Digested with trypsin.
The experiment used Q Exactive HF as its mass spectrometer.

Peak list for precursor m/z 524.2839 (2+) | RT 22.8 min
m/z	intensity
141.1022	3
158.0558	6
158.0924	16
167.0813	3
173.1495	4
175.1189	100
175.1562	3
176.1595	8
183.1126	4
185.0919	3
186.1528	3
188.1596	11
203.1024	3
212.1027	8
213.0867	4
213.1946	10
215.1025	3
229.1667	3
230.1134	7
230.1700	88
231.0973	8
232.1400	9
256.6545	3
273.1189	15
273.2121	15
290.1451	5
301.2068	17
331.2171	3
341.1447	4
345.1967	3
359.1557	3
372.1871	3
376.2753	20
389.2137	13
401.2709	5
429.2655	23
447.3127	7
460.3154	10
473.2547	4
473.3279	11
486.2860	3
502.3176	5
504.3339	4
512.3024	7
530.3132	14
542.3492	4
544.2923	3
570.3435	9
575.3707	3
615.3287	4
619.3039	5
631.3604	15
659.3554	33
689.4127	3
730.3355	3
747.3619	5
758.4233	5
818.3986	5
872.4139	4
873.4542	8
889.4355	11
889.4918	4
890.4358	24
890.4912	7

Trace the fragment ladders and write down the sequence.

With m/z 524.2839 and charge 2+, the precursor has a neutral mass of 1046.553 Da.

y ions in order from the C-terminus, measured from water plus a proton (19.018):
y1 175.1189: +156.1011 = R
y2 290.1451: +115.0262 = D
y3 389.2137: +99.0686 = V
y5 619.3039: +230.0902 = a gap (could be E + T, or M + V, in either order)
y6 747.3619: +128.0580 = Q
From the last y ion to the whole peptide (MH+): 300.20 = A with the terminal +229.16

b-ion ladder, read starting at the N-terminus, from a single proton (1.007):
b1 301.2068: +300.1995 = A with the terminal +229.16
b2 429.2655: +128.0587 = Q
b3 530.3132: +101.0477 = T
b4 659.3554: +129.0422 = E
b5 758.4233: +99.0679 = V
b6 873.4542: +115.0309 = D
How far from the last b ion to MH+ minus water? 156.10 = R

Sequence matched: (tmt)-AQTEVDR (theoretical mass 1046.556 Da).

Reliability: 0.99
Marked peaks: 175.1189 [y1] | 290.1451 [y2] | 389.2137 [y3] | 619.3039 [y5] | 747.3619 [y6] | 301.2068 [b1] | 429.2655 [b2] | 530.3132 [b3] | 659.3554 [b4] | 758.4233 [b5] | 873.4542 [b6] | 158.0924 [y1-NH3] | 273.1189 [y2-NH3] | 372.1871 [y3-NH3] | 730.3355 [y6-NH3] | 512.3024 [b3-H2O] | 273.2121 [a1] | 401.2709 [a2] | 502.3176 [a3] | 631.3604 [a4] | 203.1024 [internal TE-CO] | 212.1027 [internal QT-H2O] | 213.0867 [internal TE-H2O] | 215.1025 [internal VD] | 230.1134 [internal QT] | 231.0973 [internal TE] | 341.1447 [internal QTE-H2O] | 359.1557 [internal QTE] | 230.1700 [whole tag]